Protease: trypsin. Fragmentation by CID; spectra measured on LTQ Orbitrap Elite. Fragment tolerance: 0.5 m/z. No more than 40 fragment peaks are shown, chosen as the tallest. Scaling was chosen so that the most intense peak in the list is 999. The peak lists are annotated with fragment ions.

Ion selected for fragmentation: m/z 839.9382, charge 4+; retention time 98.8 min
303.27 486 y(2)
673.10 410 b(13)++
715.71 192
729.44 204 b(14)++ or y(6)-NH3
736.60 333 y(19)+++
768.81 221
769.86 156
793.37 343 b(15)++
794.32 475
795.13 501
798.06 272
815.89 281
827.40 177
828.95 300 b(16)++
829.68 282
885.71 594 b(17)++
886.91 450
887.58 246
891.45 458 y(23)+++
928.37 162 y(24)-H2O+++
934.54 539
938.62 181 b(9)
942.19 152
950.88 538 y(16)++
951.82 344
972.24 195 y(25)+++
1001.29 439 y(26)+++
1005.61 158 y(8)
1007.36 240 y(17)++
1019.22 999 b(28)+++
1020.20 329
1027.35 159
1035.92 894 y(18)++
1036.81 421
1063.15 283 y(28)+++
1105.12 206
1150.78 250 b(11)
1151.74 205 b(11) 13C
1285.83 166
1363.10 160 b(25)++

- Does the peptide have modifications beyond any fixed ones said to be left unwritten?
  No reportable modification.

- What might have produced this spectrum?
  GLDASIEHDIVHGLQALPSRIEQMLSQDKR (prob. 99%)